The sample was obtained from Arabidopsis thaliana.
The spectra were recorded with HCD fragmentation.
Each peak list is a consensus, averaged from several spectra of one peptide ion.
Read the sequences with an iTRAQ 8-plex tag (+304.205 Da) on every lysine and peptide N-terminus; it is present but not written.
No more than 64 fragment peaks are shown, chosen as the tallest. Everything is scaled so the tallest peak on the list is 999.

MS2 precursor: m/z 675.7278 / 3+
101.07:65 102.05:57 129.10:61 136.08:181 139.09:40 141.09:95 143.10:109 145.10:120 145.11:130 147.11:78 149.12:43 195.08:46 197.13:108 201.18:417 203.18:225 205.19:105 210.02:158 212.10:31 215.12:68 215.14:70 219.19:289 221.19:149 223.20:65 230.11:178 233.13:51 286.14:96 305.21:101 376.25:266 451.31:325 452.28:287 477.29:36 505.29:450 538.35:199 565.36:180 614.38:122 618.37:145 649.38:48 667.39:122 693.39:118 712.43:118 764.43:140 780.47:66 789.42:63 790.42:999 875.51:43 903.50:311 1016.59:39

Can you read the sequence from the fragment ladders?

The neutral mass of the precursor (m/z 675.7278, 3+) is 2024.162 Da.

y series | from C-terminus | start H2O + H+ (19.018):
y1 451.31: +432.29 = K(+304.21)
y2 538.35: +87.04 = S
y3 667.39: +129.04 = E
y4 780.47: +113.08 = L/I
Step from the last y ion to MH+: 1244.70 = a gap, left open

We read the b series from the N-terminus, starting from a proton (1.007):
b1 376.25: +375.24 = A with the terminal +304.21
b2 505.29: +129.04 = E
b3 618.37: +113.08 = L/I
b5 790.42: +172.05 = possibly D + G
b6 903.50: +113.08 = L/I
b7 1016.59: +113.09 = L/I

Between the cleavages of b 1016.59 and y 780.47, by the precursor mass: 229.12 = possibly Q + T

Sequence with mass gaps: AEL<172.05>LL<229.12>LESK. L stands for leucine or isoleucine, which have the same mass.

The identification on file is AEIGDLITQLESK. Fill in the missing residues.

GD weighs 172.048, for the gap of 172.05.
TQ weighs 229.106, for the gap of 229.12.
The peptide's calculated mass is 2024.161 Da.

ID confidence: confident, 99%
Fragment assignments: imm. Q at 101.07, imm. E at 102.05, int. IT-H2O at 197.13, int. TQ-H2O at 212.10, int. IT at 215.14, int. TQ at 230.11, int. IGD at 286.14, intact tag at 305.21, b1 at 376.25, y1 at 451.31, a2 at 477.29, b2 at 505.29, y2 at 538.35, b3 at 618.37, y3-H2O at 649.38, y3 at 667.39, y4 at 780.47, b5 at 790.42, a6 at 875.51, b6 at 903.50, b7 at 1016.59